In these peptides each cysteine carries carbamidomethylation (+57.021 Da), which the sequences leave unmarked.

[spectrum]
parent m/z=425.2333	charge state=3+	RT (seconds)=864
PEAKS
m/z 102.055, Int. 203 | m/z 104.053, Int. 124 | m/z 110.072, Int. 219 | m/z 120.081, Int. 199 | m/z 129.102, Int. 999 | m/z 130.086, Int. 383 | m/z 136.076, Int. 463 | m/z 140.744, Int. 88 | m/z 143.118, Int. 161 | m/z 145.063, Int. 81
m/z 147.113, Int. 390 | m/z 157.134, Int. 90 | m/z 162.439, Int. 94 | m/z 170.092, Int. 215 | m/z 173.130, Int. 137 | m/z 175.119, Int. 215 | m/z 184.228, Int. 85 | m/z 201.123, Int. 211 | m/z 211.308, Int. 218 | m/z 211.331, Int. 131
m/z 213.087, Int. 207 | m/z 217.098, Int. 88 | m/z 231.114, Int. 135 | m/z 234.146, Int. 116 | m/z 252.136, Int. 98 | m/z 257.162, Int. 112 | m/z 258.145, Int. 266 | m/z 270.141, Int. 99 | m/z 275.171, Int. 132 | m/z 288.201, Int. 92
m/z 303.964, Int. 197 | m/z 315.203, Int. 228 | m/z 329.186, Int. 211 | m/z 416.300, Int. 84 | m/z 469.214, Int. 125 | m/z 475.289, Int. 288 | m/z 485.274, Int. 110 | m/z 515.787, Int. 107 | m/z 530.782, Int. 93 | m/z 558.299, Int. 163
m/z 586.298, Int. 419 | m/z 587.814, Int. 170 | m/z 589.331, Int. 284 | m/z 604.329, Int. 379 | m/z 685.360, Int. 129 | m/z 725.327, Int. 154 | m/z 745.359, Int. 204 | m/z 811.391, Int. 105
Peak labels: y(1) at 147.113, y(2) at 275.171, y(4) at 475.289, y(5) at 589.331, y(9)²⁺ at 530.782, y(10)²⁺ at 587.814, b(5) at 586.298, b(6) at 685.360, y(1)-H2O at 129.102, y(1)-NH3 at 130.086, y(2)-H2O at 257.162, y(2)-NH3 at 258.145, a(5) at 558.299, immonium E at 102.055
Assignment: VNRESVNSIQK
Certainty: high
Next best: none
PTMs: none; Molecular formula: C52H92N18O19; Explained intensity: 42%; Backbone bonds with an ion: 7 of 10; From protein: Carnitine O-acetyltransferase (Crat, P47934); Protein positions: 271-281; Organism: Mus musculus; Observed mass: 1272.678 Da; Order not fixed by the main ion series: R3-S5, S8-I9

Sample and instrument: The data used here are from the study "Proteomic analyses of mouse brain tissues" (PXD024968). The sample originates from Mus musculus. Protein digestion was performed with trypsin. Precursors were fragmented using HCD; instrument: Q Exactive HF.